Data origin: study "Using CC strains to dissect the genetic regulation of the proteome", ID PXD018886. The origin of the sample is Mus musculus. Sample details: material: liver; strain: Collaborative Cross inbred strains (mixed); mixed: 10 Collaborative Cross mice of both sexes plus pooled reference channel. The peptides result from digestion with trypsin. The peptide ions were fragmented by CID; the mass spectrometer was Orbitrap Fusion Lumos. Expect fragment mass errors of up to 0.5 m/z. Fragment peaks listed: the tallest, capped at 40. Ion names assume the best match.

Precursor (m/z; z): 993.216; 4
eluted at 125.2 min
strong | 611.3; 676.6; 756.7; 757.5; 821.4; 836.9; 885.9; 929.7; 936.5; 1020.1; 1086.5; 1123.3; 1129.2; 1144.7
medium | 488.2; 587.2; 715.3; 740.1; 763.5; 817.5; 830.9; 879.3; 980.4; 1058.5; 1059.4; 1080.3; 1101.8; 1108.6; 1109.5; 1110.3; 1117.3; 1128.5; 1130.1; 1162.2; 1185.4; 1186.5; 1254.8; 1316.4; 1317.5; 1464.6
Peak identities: y9++ = 611.3; y10++ +M = 676.6; y11++ +C(+57.02) = 756.7; y12++ +E = 821.4; y17++ = 1108.6; y19+++ +YA = 817.5; b4+ = 488.2; b5+ +V = 587.2; b7+ +GA = 715.3; b12+ = 1185.4; b13+ +M = 1316.4; y21+++ or y13++ = 885.9
Candidate peptides: {"NEEDVGAGDQGLMFGYATDETEEC(+57.02)MPLTIVLAHK(+229.16)": "90%"}
Modifications: carbamidomethylation on C24 and a TMT 6/10/11-plex tag on K34 | Molecular formula: C167[13C]4H266N41[15N]O60S3 | Monoisotopic mass: 3968.8321 Da | Intensity explained: 34% | Protein: S-adenosylmethionine synthase isoform type-1 (Mat1a, Q91X83) | Species: Mus musculus | Observed mass: 3968.835 Da | Residues the ladder does not order: N1-D4, G6-A7, G8-L12, F14-G15, Y16-A17, T18-E22, P26-K34